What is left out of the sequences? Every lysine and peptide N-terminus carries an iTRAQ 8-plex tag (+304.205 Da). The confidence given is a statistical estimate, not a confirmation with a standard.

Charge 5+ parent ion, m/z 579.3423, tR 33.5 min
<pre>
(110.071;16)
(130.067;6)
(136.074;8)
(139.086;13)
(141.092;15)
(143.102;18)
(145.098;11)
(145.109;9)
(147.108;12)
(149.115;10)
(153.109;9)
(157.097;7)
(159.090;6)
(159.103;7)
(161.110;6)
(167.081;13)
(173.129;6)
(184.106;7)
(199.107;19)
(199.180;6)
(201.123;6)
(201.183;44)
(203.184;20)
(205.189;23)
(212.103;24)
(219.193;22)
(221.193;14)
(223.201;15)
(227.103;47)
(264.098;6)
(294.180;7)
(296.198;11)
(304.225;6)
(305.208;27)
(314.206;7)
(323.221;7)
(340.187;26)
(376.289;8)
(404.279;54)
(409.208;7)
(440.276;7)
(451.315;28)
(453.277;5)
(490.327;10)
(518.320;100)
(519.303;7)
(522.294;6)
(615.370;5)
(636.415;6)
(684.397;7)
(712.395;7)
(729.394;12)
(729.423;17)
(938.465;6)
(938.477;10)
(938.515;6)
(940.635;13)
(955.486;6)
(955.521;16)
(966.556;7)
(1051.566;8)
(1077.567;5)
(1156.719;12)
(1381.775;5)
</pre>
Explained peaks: [(451.315, "y1 +K"), (940.635, "y3 +GK"), (1156.719, "y5 +SE"), (404.279, "b1 +V"), (518.320, "b2 +N"), (615.370, "b3 +P"), (729.423, "b4 +N"), (955.521, "b6 +PE"), (1381.775, "b10"), (712.395, "b4-NH3"), (938.477, "b6-NH3"), (1051.566, "b7-NH3"), (376.289, "a1"), (490.327, "a2"), (314.206, "int. LLS"), (340.187, "int. PEL"), (305.208, "cleaved tag")]
Peptide matches:
#1 VNPNPELLSLLQNSEGKK, very strong, 99%
Modifications: only the fixed ones
Calculated mass: 2891.6848 Da
Precursor mass error: -3.4 ppm
Intensity explained: 40%
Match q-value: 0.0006
Source protein: PDZ domain-containing protein (SYNPO2, A0ABI7XM53)
Position in protein: 704-721
Observed mass: 2891.675 Da
Order not fixed by the main ion series: P5-E6, L7-L10, L11-N13, S14-E15, G16-K17

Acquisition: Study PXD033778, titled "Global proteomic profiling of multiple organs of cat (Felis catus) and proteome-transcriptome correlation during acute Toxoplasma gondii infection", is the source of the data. The specimen is from Felis catus. The sample: time: 7 days post-infection. Proteolytic enzyme: trypsin. Instrument = TripleTOF 5600.